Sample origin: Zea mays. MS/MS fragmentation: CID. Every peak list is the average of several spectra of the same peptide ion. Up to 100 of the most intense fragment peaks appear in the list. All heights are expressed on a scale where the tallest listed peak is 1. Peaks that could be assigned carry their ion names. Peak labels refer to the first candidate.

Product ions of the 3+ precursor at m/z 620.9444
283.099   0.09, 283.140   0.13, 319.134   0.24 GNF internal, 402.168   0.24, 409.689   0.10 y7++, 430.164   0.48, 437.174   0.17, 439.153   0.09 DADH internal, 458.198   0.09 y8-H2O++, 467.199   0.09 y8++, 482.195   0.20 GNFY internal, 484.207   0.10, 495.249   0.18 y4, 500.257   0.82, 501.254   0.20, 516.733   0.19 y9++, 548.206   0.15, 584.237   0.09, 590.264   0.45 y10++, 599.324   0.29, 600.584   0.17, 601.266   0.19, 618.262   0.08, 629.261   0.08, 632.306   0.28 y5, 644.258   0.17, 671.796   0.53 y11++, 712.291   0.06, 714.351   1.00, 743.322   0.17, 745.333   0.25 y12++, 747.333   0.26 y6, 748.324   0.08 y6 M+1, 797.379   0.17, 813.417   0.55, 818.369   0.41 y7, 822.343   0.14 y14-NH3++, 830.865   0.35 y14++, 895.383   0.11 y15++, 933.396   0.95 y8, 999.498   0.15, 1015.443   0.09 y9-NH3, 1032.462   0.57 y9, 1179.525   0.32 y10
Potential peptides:
- AEGNFYFVDADHFSNK (prob. 99%)
Matched intensity: 52%
Backbone bonds with an ion: 11 of 15
Stretches of unproven order: G3-N4, F13-K16